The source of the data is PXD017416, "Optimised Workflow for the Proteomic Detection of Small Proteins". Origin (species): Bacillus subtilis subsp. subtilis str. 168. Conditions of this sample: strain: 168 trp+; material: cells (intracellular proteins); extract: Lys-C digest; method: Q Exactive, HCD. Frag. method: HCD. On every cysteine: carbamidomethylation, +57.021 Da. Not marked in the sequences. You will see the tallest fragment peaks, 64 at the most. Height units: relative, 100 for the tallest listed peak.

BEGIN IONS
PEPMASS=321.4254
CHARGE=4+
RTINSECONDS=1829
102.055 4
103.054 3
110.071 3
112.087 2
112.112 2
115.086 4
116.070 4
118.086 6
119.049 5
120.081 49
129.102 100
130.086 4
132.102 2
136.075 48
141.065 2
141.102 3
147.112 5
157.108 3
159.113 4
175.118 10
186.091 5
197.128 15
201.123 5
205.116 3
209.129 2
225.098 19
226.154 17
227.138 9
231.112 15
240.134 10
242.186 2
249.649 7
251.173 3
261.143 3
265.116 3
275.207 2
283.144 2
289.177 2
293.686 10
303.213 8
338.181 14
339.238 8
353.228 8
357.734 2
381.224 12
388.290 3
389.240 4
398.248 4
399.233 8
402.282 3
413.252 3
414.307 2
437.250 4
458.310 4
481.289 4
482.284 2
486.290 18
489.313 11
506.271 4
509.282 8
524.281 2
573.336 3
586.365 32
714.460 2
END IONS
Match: EFYEKPSVKR
Assignment confidence: 0.99
Modified residues: none | Elemental formula: C59H91N15O17 | Monoisotopic mass: 1281.6717 Da | Explained intensity: 33% | Bond coverage: 6 of 9 | Precursor neutral mass: 1281.672 Da | Order not fixed by the main ion series: E1-E4
Fragment assignments:
a1 102.055
immonium R-NH3 112.087
immonium F 120.081
immonium Y 136.075
y1-H2O 157.108
y1 175.118
y5^2 293.686
y2 303.213
y6^2 357.734
y3 402.282
y7-H2O^2 413.252
y4 489.313
y5 586.365
y6 714.460